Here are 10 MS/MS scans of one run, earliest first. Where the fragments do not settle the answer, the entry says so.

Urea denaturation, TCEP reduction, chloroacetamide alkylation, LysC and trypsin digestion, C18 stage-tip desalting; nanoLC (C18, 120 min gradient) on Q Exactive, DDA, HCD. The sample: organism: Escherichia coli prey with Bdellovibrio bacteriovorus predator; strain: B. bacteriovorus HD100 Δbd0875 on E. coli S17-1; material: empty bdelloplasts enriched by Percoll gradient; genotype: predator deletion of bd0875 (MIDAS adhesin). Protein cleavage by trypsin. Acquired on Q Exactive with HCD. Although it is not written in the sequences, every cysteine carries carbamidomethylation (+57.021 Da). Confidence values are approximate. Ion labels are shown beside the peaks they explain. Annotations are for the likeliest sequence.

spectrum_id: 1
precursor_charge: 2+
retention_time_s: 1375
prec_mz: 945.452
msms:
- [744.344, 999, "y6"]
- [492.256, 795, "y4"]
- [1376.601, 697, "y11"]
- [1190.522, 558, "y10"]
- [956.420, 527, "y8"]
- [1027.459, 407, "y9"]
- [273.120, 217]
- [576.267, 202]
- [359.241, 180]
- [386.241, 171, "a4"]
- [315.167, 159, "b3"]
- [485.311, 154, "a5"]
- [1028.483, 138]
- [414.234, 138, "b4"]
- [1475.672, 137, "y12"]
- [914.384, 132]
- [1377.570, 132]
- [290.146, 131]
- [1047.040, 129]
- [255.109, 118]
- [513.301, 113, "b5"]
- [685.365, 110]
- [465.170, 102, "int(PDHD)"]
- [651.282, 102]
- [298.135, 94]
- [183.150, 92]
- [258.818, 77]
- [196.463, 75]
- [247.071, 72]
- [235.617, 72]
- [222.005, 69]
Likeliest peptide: KGEVVWYAPDHDYGPR picked at isotope +1
Est. probability: 99%
Modifications: none

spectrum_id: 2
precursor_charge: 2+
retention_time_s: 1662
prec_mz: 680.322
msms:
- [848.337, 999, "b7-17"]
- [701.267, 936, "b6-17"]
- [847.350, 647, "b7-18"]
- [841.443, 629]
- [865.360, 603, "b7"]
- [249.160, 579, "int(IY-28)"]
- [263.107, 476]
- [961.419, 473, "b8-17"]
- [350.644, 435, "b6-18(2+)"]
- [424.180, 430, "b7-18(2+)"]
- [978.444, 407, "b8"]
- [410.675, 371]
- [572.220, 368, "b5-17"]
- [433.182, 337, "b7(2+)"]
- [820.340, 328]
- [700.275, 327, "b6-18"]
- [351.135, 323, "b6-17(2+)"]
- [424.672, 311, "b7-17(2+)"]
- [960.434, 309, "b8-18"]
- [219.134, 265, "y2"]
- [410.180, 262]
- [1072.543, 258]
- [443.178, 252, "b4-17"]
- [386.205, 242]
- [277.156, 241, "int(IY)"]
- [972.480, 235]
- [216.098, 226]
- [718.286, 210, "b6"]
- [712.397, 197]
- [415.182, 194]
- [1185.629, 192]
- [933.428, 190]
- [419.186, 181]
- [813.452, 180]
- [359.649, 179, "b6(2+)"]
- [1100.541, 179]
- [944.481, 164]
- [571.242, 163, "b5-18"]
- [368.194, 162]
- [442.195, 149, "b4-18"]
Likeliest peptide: QHGHEEFIYLS
Est. probability: 80%

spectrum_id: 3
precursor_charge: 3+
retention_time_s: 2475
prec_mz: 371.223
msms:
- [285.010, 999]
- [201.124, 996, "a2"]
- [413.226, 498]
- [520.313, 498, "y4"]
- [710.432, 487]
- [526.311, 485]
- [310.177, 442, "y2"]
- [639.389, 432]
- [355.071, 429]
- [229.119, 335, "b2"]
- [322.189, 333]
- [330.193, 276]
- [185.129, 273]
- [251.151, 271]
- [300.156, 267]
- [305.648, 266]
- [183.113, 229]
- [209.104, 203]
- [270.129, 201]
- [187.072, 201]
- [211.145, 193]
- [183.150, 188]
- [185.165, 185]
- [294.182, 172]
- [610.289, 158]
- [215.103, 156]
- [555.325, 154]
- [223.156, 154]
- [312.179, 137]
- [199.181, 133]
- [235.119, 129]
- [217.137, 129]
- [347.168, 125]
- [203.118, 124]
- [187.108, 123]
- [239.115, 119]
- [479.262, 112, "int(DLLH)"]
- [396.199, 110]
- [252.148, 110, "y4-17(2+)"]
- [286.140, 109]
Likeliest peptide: LDLLHPIYK
Est. probability: 35%

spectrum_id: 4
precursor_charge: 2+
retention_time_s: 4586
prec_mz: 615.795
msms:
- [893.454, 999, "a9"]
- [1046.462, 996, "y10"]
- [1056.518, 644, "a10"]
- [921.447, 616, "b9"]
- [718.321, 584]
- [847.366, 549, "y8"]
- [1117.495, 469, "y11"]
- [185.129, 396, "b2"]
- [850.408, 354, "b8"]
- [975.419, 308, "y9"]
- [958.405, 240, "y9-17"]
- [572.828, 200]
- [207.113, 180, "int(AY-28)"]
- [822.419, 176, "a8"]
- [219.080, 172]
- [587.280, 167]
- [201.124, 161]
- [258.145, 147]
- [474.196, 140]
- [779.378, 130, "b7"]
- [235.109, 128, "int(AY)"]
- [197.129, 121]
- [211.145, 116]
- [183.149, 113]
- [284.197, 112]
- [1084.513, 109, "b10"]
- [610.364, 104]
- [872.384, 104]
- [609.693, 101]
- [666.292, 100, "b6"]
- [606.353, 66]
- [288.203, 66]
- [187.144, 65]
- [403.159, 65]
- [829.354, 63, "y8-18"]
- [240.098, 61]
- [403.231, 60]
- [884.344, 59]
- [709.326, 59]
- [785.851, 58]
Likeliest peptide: LAAQEMLAAYAG with a sodium ion in place of a proton (+21.982 Da); the site is not settled
Est. probability: 90%

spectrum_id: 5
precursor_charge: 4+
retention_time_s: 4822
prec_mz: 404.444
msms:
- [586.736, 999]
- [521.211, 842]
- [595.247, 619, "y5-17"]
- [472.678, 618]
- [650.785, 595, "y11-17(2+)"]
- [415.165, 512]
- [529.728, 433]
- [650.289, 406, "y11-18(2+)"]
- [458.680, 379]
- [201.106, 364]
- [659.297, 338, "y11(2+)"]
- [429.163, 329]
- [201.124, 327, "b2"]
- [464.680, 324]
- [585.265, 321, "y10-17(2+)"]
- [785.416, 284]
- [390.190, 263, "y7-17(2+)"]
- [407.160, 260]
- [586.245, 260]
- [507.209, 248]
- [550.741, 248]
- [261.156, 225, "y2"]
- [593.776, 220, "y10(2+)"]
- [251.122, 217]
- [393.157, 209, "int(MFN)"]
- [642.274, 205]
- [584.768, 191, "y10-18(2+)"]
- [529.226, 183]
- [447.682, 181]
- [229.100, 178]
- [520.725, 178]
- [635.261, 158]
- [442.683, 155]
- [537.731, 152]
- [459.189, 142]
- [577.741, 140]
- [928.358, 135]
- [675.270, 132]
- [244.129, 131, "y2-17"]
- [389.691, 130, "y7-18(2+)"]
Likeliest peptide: TVPMFNEALAELNK plus a calcium ion in place of two protons (+37.947 Da), site not determined
Est. probability: 40%

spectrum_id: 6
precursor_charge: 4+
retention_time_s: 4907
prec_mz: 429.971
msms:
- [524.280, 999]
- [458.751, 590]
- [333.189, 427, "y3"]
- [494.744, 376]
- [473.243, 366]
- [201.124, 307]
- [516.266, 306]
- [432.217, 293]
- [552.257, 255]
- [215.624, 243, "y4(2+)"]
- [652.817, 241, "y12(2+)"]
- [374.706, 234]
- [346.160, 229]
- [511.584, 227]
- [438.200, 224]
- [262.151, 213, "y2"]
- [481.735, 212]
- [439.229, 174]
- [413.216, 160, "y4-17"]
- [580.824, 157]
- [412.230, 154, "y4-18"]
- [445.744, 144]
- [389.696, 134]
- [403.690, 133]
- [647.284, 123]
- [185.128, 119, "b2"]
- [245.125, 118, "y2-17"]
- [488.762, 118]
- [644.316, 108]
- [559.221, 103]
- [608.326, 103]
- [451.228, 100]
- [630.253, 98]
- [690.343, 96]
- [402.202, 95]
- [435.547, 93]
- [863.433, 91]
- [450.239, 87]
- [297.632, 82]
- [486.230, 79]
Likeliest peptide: AIDLLNQVGIPDPASR with a calcium ion in place of two protons (+37.947 Da); the site is not settled
Est. probability: 40%

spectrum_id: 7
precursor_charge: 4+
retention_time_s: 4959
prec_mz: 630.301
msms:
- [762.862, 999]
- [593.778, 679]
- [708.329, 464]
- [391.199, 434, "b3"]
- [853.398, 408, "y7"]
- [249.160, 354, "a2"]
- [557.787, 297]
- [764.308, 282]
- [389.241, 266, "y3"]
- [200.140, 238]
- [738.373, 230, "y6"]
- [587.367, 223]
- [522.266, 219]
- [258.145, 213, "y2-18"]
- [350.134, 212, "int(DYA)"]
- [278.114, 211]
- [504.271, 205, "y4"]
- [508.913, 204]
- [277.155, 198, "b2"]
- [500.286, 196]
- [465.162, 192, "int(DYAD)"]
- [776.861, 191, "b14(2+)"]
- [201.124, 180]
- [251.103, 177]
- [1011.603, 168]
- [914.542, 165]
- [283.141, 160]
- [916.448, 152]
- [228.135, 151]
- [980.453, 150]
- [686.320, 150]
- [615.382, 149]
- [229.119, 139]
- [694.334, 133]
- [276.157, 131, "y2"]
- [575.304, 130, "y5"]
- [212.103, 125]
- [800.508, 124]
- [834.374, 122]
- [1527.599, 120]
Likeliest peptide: LYNIVPYGIDATGHIDYADLEK with a calcium ion in place of two protons (+37.947 Da) (unlocalised)
Est. probability: 40%

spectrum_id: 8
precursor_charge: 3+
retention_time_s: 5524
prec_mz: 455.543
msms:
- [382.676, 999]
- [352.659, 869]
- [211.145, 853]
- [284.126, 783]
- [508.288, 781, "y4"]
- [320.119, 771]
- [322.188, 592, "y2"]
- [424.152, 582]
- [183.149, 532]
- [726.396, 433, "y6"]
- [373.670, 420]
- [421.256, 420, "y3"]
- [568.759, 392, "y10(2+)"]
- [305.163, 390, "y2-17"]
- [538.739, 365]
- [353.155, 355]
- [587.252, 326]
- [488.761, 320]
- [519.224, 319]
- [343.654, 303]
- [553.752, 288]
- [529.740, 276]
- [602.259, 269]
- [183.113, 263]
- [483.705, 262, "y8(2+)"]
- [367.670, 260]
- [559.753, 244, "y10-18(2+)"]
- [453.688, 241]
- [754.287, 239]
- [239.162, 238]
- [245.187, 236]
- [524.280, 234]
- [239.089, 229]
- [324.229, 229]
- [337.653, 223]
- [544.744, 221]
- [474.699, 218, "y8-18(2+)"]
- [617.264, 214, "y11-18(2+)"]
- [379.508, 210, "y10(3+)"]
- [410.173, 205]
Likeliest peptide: LDGLSDAFSVFR, carrying a calcium ion in place of two protons (+37.947 Da) at an undetermined site
Est. probability: 90%

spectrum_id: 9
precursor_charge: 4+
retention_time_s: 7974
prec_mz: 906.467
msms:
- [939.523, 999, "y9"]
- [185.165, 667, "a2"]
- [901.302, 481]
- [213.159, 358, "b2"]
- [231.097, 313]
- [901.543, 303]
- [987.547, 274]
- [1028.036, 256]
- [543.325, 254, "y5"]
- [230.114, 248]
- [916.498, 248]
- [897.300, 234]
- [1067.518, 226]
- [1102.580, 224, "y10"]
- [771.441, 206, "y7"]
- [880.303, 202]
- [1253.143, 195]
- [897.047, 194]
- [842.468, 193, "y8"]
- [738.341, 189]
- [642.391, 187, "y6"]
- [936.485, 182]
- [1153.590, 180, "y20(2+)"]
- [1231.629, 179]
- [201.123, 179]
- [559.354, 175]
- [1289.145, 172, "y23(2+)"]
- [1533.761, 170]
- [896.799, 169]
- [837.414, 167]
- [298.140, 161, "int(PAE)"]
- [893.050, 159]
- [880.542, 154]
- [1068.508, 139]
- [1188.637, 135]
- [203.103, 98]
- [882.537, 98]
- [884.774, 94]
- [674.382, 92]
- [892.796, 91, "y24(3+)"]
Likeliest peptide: IVTEIFDEVAEAHLIQPTFITEYPAEVSPLAR, carrying an aluminium ion in place of three protons (+23.958 Da) at an undetermined site
Est. probability: 40%

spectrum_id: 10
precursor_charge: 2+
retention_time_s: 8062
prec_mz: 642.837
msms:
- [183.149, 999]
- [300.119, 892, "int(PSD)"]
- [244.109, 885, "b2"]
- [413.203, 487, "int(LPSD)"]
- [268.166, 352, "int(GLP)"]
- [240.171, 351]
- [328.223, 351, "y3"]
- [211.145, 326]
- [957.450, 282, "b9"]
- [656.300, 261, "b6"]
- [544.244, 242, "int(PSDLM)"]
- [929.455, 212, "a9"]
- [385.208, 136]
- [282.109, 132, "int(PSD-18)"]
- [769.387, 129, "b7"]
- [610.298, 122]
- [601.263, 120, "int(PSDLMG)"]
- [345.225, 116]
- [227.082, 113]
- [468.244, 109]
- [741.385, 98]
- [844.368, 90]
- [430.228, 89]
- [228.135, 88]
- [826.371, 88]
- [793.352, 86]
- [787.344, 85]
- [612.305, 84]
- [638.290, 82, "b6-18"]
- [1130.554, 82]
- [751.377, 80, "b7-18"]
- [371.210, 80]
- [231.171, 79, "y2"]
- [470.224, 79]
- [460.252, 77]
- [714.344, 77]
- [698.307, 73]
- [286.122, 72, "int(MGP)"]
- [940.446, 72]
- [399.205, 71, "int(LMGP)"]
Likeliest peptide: WGLPSDLMGPIV
Est. probability: 90%
Modifications: none | Specificity: one end was not made by the enzyme